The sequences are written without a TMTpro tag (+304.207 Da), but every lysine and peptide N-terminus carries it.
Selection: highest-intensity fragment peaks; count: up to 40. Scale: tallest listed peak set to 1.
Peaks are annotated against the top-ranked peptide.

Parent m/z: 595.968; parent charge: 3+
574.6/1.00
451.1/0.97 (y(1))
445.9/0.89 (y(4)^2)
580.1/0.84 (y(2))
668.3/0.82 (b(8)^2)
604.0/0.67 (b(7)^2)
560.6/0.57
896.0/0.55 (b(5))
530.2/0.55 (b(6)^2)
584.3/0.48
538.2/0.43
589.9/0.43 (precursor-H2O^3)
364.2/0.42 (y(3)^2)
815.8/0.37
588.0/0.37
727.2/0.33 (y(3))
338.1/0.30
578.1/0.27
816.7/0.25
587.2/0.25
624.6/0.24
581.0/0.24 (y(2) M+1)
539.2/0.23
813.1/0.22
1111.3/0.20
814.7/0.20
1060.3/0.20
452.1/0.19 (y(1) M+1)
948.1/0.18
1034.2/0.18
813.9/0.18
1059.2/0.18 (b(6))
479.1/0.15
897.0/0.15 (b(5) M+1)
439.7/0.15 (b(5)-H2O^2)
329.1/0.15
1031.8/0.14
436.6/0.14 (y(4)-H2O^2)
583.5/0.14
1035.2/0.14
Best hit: IDM[+15.9949]SEYM[+15.9949]EK
Confidence in the match: uncertain, 60%
Other possibilities: LDM[+15.9949]SEYM[+15.9949]EK, outside chance, 35%
These differ only by I and L, which have the same mass.
Observed mass: 1784.882 Da

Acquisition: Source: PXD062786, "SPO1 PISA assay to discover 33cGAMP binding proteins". The biological source of the sample is Bacillus phage SPO1. Experimental condition: material: phage-infected cell lysate; extract: soluble protein after heat treatment (PISA); multiplexed conditions: buffer control, 3′3′-cGAMP 200 µM, 3′3′-cGG 200 µM; heat gradient 48–58 °C. Proteins were proteolysed with trypsin. Measured on Orbitrap Eclipse (CID). The fragment scans are low resolution (about ±0.5 m/z).